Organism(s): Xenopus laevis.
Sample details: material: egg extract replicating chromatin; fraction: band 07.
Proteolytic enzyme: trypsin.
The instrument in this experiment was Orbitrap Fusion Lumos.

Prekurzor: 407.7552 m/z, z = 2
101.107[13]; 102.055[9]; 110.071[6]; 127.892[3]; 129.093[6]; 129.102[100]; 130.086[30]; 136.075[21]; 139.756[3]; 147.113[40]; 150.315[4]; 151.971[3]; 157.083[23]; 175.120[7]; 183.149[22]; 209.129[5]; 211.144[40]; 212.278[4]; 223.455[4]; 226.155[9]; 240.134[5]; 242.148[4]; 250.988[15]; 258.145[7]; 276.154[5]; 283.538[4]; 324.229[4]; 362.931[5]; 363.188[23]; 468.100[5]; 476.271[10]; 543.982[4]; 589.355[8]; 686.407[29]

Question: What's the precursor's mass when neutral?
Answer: 813.496 Da, found by subtracting 1.00728 from the m/z and multiplying the difference by 2.

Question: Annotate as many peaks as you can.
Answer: a1 101.107; E immonium 102.055; y1-H2O 129.102; y1-NH3 130.086; y1 147.113; b2-NH3 209.129; b2 226.155; y2-H2O 258.145; y2 276.154; internal PLI 324.229; y3 363.188; y4 476.271; y5 589.355; y6 686.407

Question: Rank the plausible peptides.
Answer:
1. KPLISEK (confidence 0.99)

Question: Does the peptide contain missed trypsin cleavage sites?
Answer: None present.